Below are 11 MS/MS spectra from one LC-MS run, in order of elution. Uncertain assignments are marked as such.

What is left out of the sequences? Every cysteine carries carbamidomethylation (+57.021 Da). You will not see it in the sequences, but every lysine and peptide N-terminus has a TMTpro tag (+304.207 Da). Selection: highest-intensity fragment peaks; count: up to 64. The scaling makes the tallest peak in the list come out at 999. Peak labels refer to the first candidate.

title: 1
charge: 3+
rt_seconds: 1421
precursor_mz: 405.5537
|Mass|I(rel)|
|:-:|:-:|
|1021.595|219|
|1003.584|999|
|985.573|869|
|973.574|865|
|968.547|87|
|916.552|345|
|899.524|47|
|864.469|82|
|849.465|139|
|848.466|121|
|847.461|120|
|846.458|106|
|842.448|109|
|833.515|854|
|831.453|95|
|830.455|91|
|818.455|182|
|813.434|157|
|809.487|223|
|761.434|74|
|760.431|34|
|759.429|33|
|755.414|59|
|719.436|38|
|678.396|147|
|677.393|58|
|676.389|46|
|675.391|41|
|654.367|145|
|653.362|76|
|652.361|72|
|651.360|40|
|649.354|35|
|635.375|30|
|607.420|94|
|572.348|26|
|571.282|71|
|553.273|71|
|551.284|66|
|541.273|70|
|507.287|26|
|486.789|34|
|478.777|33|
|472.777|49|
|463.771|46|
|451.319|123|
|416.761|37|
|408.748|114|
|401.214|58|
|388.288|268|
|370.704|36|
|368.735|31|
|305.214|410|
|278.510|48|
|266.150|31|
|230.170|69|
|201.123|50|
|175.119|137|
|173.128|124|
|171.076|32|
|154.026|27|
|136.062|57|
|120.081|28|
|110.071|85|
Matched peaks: no assignments
Peptide: no confident match

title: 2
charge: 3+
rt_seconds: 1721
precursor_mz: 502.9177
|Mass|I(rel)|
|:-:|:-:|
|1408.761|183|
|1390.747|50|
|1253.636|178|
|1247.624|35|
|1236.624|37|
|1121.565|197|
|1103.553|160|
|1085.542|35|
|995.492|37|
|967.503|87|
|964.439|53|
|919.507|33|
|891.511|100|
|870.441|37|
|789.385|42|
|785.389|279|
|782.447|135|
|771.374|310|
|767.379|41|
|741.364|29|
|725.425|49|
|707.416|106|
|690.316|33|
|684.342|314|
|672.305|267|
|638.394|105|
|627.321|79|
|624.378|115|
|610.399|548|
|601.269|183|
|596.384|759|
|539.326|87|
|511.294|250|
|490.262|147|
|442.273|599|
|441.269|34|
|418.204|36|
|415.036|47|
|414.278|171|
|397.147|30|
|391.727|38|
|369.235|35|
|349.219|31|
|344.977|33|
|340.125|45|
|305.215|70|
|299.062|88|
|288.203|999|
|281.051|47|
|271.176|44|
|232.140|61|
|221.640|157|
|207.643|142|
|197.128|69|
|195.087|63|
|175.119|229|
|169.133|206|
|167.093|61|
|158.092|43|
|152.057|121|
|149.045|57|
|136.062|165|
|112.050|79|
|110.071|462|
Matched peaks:
| m/z | ion |
|---|---|
| 175.119 | y1 +R |
| 288.203 | y2 +I |
| 490.262 | y4 +SD |
| 627.321 | y5 +H |
| 684.342 | y6 +G |
| 785.389 | y7 +T |
| 442.273 | b1 +H |
| 221.640 | b1^2+ |
| 158.092 | y1-17 |
| 271.176 | y2-17 |
| 767.379 | y7-18 |
| 967.503 | y9-98 |
| 511.294 | b2-98 |
| 624.378 | b3-98 |
| 725.425 | b4-98 |
| 782.447 | b5-98 |
| 391.727 | b5-98^2+ |
| 919.507 | b6-98 |
| 1121.565 | b8-98 |
| 601.269 | b8-18^2+ |
| 414.278 | a1 |
| 167.093 | internal-GH-28 |
| 195.087 | internal-GH |
| 340.125 | internal-HSD |
| 397.147 | internal-GHSD |
| 110.071 | immonium H |
| 305.215 | intact tag |
Peptide: HS(ph)LTGHSDIR, probability 95%
Calculated mass: 1505.7312 Da
Order not fixed by the main ion series: S2-L3, S7-D8

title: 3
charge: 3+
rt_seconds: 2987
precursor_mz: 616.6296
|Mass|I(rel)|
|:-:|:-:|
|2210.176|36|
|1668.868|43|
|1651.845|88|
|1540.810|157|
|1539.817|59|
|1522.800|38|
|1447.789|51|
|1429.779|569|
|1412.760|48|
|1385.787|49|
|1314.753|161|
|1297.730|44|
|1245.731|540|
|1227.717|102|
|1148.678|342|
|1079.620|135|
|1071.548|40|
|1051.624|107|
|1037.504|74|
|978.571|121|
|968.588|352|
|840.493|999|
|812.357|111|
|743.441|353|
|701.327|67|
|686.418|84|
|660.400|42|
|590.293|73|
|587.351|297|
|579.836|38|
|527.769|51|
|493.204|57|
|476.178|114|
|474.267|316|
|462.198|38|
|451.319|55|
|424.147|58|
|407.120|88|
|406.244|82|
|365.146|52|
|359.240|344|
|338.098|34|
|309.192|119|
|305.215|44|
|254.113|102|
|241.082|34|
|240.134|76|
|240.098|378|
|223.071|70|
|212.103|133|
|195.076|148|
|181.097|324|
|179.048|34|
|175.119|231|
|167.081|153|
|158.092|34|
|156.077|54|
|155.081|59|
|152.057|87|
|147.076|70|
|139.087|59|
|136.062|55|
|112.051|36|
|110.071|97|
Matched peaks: no assignments
Peptide: none found

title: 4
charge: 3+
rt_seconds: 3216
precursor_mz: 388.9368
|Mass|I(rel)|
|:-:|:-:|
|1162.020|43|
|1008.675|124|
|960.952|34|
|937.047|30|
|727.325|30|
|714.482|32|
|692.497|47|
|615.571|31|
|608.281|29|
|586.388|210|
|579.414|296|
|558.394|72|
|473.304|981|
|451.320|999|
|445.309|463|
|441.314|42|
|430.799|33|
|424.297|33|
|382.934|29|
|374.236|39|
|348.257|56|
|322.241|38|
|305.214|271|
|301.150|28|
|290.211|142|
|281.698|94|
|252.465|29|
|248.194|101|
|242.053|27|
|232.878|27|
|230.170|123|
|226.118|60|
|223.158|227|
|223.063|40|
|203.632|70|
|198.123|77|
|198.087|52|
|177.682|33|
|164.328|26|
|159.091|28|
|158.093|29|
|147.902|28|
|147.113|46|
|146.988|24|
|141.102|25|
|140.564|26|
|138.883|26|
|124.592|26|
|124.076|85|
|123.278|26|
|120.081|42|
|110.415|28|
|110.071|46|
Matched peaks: no assignments
Peptide: unassigned

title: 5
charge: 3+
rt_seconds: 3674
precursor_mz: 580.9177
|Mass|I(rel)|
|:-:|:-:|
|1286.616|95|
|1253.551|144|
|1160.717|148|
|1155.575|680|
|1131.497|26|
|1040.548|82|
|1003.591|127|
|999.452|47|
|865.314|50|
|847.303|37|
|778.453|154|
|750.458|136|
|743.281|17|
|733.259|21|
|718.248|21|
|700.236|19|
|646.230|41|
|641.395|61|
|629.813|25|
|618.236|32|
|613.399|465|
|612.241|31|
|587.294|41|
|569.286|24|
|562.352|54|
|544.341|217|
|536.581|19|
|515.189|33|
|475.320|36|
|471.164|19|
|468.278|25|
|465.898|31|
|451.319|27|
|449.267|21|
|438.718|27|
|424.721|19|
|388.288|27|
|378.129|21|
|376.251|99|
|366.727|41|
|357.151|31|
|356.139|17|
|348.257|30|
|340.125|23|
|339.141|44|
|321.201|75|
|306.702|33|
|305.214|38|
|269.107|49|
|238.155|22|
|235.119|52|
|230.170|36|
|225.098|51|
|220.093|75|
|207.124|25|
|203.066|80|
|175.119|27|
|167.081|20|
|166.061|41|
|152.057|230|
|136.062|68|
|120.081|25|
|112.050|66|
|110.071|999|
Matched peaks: no assignments
Peptide: no peptide assigned

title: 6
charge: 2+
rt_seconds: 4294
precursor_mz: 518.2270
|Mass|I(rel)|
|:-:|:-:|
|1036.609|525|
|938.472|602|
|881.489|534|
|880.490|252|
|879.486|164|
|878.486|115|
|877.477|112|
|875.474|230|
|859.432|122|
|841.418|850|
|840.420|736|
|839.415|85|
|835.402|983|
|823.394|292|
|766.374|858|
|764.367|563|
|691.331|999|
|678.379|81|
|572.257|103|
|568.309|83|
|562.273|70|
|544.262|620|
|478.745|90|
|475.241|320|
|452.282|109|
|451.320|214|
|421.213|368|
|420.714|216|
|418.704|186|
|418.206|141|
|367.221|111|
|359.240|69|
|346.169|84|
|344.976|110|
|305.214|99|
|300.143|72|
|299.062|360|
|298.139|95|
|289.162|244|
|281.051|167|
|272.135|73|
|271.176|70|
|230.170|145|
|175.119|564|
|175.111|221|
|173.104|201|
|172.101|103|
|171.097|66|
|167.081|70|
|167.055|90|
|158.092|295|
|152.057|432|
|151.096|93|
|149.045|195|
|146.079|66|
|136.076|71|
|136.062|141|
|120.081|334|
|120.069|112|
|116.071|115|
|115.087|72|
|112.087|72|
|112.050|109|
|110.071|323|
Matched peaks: no assignments
Peptide: no reliable match

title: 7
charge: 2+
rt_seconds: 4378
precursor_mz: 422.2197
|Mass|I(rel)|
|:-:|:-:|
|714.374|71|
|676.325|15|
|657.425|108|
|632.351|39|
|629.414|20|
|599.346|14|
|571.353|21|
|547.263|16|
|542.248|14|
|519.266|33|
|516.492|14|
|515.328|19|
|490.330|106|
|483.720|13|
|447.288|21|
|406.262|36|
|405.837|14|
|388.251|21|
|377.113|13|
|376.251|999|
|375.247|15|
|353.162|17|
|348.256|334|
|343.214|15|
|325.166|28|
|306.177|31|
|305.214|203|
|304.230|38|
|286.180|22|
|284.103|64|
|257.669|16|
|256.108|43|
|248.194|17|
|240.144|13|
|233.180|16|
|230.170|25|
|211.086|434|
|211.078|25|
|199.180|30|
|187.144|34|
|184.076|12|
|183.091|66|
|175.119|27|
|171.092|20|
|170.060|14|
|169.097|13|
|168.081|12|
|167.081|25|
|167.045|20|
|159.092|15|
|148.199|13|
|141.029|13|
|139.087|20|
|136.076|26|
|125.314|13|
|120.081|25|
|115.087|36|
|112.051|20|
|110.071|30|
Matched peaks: no assignments
Peptide: unknown

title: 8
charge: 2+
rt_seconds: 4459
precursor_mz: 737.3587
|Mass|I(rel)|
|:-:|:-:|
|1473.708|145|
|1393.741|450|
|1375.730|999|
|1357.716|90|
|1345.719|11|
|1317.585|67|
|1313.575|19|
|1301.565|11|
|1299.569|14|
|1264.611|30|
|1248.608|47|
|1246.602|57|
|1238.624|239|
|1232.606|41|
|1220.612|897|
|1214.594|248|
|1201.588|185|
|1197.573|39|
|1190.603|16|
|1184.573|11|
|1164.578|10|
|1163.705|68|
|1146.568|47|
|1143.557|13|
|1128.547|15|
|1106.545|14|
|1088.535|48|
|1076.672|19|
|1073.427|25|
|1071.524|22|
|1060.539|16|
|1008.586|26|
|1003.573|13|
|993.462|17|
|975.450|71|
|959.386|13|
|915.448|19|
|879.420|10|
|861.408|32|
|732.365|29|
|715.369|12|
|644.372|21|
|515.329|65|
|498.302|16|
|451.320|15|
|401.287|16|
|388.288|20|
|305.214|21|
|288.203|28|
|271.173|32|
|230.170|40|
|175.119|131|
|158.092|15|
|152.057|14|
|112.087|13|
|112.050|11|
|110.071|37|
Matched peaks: no assignments
Peptide: no confident match

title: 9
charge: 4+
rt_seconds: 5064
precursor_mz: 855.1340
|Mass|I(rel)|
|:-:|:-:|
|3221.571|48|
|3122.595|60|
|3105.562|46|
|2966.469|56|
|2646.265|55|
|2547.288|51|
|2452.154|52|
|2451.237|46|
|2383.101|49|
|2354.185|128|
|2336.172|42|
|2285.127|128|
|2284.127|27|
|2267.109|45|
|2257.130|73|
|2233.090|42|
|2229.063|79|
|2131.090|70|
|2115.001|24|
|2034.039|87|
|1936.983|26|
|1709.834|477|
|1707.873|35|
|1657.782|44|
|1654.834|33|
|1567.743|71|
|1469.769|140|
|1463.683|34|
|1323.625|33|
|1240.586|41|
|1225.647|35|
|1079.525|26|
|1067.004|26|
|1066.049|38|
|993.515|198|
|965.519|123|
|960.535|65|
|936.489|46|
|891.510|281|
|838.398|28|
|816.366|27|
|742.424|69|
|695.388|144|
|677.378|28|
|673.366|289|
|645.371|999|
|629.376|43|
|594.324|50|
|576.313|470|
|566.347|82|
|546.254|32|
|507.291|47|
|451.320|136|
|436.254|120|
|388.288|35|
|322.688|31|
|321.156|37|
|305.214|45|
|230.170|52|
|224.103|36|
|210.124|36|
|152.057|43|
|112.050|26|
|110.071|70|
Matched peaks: no assignments
Peptide: unassigned

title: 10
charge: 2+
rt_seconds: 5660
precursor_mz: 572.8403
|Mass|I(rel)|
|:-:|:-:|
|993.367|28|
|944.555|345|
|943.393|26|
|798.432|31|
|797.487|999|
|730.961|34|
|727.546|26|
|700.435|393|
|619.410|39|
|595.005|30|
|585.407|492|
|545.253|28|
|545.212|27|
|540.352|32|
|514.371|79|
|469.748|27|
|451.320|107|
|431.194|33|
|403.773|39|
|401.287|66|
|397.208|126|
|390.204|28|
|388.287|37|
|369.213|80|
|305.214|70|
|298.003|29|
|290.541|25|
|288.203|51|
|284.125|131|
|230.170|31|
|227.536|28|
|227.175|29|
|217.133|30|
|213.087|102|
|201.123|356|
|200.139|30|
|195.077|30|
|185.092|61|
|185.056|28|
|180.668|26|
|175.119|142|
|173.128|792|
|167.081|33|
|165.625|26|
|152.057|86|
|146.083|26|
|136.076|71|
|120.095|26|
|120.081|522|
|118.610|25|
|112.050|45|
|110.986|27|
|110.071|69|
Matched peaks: no assignments
Peptide: unidentified

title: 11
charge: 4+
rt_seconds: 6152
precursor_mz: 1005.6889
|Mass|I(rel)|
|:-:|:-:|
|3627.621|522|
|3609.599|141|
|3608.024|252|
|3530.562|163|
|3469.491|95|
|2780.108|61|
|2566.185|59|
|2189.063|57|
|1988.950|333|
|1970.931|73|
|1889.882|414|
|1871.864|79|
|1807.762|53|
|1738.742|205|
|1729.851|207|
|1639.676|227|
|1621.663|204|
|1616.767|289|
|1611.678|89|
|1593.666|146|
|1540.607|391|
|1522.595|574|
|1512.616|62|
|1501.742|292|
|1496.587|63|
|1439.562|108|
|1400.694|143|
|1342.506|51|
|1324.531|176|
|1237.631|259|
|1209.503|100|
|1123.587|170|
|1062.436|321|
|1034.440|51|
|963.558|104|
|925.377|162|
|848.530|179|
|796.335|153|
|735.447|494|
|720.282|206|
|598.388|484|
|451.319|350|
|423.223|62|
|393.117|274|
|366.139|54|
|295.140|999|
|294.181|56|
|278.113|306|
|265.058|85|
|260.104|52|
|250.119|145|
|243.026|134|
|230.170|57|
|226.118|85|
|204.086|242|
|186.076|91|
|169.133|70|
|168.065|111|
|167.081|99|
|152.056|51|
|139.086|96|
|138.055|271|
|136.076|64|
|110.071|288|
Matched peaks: no assignments
Peptide: not identified

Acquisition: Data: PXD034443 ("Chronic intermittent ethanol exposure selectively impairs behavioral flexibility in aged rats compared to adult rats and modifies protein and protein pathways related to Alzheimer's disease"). Source organism: Rattus norvegicus. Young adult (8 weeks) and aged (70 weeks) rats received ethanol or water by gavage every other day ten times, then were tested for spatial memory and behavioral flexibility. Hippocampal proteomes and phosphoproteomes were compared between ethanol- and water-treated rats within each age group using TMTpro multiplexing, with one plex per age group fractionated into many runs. The sample: material: hippocampus; time: young adult (8 weeks old at start); extract: phosphopeptide enrichment; tmt mix: ethanol gavage and water gavage rats; fraction: 10. The sample was digested using trypsin. Acquired on Q Exactive HF.